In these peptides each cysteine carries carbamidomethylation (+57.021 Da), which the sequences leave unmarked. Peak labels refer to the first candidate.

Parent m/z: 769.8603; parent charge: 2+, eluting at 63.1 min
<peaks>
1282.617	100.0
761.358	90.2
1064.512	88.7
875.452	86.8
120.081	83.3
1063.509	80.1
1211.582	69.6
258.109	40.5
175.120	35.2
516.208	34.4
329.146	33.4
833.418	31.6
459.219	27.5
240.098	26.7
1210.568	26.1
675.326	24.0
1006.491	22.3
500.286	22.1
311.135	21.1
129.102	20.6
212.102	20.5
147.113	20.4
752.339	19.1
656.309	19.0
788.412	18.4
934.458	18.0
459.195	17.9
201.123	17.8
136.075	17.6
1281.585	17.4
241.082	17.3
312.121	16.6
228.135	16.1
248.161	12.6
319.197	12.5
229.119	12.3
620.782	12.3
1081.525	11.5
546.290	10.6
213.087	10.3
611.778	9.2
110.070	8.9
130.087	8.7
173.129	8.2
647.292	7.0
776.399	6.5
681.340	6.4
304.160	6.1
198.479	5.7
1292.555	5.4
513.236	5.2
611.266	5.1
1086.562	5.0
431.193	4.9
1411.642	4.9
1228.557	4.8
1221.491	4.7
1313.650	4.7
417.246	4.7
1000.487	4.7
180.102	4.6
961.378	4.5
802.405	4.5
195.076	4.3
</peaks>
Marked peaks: 175.120 [y1 +R] | 304.160 [y2 +E] | 417.246 [y3 +L] | 546.290 [y4 +E] | 675.326 [y5 +E] | 788.412 [y6 +I] | 875.452 [y7 +S] | 1006.491 [y8 +M] | 1063.509 [y9 +G] | 1210.568 [y10 +F] | 258.109 [b2 +QE] | 329.146 [b3 +A] | 240.098 [b2-18] | 241.082 [b2-17] | 311.135 [b3-18] | 312.121 [b3-17] | 459.195 [b4-17] | 516.208 [b5-17] | 761.358 [p-17^2] | 173.129 [int. SI-28] | 201.123 [int. SI] | 120.081 [F immonium] | 1064.512 [y9+i]
Top candidate: QEAFGMSIEELER (confidence 99%)
Monoisotopic mass: 1537.7083 Da
Mass error: -1.4 ppm
Intensity explained: 57%
Bonds covered: 11 of 12
Protein match: GST N-terminal domain-containing protein (SMACR_00542, A0A8S9A122)
Location: 153-165
Species: Sordaria macrospora
Order not shown by the fragments: Q1-E2
Likely also present: FIHDPAPGTYEFTGFEPVER [z=3] - 500.286 [y4] | 681.340 [b6] | 776.399 [y6] | 833.418 [y7] | 934.458 [y8] | 1081.525 [y9] | 1228.557 [b11]

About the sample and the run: Species sampled: Sordaria macrospora. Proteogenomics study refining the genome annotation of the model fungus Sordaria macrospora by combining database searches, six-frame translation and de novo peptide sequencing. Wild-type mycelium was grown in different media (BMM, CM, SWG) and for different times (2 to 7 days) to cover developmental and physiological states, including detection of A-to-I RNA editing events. Conditions of this sample: strain: R19027 (wild type); genotype: wild type; genome: PRJNA391581; material: mycelium; time: 7 days; medium: BMM liquid medium; method: trypsin digestion, pH 8. The peptides come from proteins digested with trypsin.